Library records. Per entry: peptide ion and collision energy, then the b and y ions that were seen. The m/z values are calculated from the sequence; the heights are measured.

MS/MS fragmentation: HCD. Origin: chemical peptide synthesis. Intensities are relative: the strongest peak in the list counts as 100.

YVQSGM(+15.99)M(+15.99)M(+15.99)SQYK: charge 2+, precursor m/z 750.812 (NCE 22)
147.113,8% "y1"
263.139,21% "b2"
310.176,13% "y2"
391.198,31% "b3"
438.235,3% "y3"
478.230,8% "b4"
483.690,1% "y7++"
512.201,1% "y8++"
525.267,5% "y4"
535.251,2% "b5"
555.717,2% "y9++"
619.746,100% "y10++"
669.280,8% "y11++"
672.302,3% "y5"
682.286,2% "b6"
819.338,3% "y6"
829.322,1% "b7"
966.373,3% "y7"
976.357,2% "b8"
1023.394,10% "y8"
1063.389,1% "b9"
1110.426,24% "y9"
1191.448,3% "b10"
1238.485,8% "y10"
1354.511,2% "b11"

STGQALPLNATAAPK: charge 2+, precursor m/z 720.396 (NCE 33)
147.113,14% "y1"
189.087,14% "b2"
244.166,17% "y2"
315.203,4% "y3"
374.167,6% "b4"
386.240,4% "y4"
441.756,7% "y9++"
445.204,14% "b5"
487.287,8% "y5"
672.367,5% "y7"
882.504,100% "y9"
995.588,18% "y10"
1066.625,15% "y11"

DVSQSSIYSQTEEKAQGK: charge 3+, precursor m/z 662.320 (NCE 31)
147.113,8% "y1"
204.134,28% "y2"
215.103,79% "b2"
302.135,12% "b3"
332.193,12% "y3"
403.230,18% "y4"
445.733,3% "y8++"
509.762,3% "y9++"
517.225,2% "b5"
531.325,13% "y5"
553.278,26% "y10++"
634.810,49% "y11++"
660.367,14% "y6"
691.352,17% "y12++"
734.868,37% "y13++"
778.384,100% "y14++"
789.410,17% "y7"
842.413,17% "y15++"
885.929,87% "y16++"
890.458,40% "y8"
1018.516,11% "y9"
1105.548,44% "y10"
1268.612,37% "y11"
1381.696,3% "y12"

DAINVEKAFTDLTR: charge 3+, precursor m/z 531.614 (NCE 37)
175.119,22% "y1"
187.071,46% "b2"
276.167,12% "y2"
300.155,13% "b3"
303.166,1% "y5++"
389.251,57% "y3"
414.198,6% "b4"
476.267,32% "y8++"
504.278,32% "y4"
513.267,5% "b5"
540.788,12% "y9++"
590.322,12% "y10++"
605.325,61% "y5"
642.309,2% "b6"
647.344,38% "y11++"
703.886,9% "y12++"
709.862,1% "b13++"
752.394,68% "y6"
823.431,100% "y7"
841.441,6% "b8"
951.526,32% "y8"
1080.568,30% "y9"
1179.637,3% "y10"

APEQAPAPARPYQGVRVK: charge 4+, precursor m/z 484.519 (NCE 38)
147.113,3% "y1"
169.097,14% "b2"
246.181,1% "y2"
279.690,1% "y5++"
298.140,3% "b3"
402.282,1% "y3"
424.251,11% "y11+++"
425.251,1% "y7++"
426.198,32% "b4"
473.777,1% "y8++"
480.281,2% "y13+++"
495.262,1% "b10++"
497.235,26% "b5"
501.351,1% "y4"
551.828,3% "y9++"
558.372,9% "y5"
587.346,13% "y10++"
594.288,2% "b6"
635.873,100% "y11++"
665.325,1% "b7"
671.391,17% "y12++"
686.431,2% "y6"
719.917,28% "y13++"
755.436,6% "y14++"
819.465,2% "y15++"
883.987,1% "y16++"
946.547,6% "y8"